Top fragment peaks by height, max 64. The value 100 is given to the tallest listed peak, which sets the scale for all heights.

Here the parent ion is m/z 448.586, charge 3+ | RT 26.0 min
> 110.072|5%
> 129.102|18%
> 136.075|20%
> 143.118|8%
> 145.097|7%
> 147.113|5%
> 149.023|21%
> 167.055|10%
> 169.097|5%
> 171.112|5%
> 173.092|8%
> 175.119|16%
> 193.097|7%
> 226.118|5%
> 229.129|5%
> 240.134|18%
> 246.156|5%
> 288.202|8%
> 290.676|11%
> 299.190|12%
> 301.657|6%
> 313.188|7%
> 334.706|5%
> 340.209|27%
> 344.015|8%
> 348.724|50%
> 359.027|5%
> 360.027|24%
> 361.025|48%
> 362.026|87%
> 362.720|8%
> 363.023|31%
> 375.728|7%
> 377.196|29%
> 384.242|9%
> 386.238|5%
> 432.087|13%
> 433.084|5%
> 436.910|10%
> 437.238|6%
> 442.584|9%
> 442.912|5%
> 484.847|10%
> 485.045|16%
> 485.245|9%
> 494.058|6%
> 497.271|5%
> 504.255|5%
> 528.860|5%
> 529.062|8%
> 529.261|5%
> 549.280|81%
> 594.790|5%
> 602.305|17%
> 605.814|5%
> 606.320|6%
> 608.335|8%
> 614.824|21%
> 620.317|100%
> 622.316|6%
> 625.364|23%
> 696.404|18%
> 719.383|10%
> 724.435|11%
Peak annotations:
175.119	y(1)
229.129	y(2)-NH3
240.134	b(2)-H2O
246.156	y(2)
301.657	y(6)-H2O²⁺
313.188	b(6)²⁺
362.720	b(7)²⁺
377.196	y(3)
386.238	b(3)
442.584	prec-H2O³⁺
442.912	prec-NH3³⁺
549.280	y(5)
602.305	y(6)-H2O
620.317	y(6)
625.364	b(6)
719.383	y(7)
724.435	b(7)
What it could be:
1. KEKPAAVATAMAR (confidence 99%)
Modified residues: none; Elemental formula: C57H102N18O17S; Bond coverage: 7 of 12; Source protein: Fanconi anemia group I protein (FANCI, Q9NVI1); Neutral mass: 1342.736 Da; Residues the ladder does not order: K1-K3, P4-A6, T9-A10

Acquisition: Material from Homo sapiens was analysed. Enzyme: trypsin. Fragmentation method: HCD.